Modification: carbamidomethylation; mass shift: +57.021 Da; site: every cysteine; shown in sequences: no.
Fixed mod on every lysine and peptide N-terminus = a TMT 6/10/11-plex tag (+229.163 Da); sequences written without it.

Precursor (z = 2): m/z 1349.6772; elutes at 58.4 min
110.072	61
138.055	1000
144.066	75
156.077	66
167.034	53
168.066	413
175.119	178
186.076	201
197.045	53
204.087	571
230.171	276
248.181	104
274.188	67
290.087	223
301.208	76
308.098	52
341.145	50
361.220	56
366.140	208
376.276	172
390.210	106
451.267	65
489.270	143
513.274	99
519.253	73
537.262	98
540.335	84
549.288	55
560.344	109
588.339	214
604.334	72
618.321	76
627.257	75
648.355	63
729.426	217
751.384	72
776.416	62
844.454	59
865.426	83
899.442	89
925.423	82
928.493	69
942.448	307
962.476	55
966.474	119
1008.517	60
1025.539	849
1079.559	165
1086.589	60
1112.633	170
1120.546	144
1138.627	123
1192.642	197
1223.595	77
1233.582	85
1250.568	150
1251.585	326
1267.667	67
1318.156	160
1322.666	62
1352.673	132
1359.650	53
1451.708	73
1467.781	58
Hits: {"DTELQDNWSLELPPNVVEGSAR": 0.90}
Modifications: only the fixed ones
Calculated monoisotopic mass: 2697.3449 Da
Error: -1.9 ppm
Intensity explained: 20%
Bond coverage: 9 of 21
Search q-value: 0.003
Source protein: Pregnancy zone protein (Pzp, Q61838)
Measured neutral mass: 2697.340 Da
Residues the ladder does not order: D1-W8, S9-L10, P14-V16, G19-A21
Peak annotations:
y10 1025.539
tag ion 230.171
y1 175.119
y11 1138.627
y4 390.210
y6 618.321
y5 519.253
y9 928.493
y12 1267.667
y10-NH3 1008.517
y14 1467.781

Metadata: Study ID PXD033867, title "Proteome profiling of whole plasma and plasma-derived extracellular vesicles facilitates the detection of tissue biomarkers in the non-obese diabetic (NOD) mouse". Sample source (organism): Mus musculus. Plasma from pre-diabetic NOD mice (a type 1 diabetes model) was profiled as whole depleted plasma and as plasma-derived extracellular vesicle fractions. The aim was to test whether parallel analysis increases proteome depth and helps find tissue-enriched proteins. Experimental condition: strain: NOD; fraction: HiRIEF fraction 02. Digestion was done with trypsin. Measured on Q Exactive HF (HCD).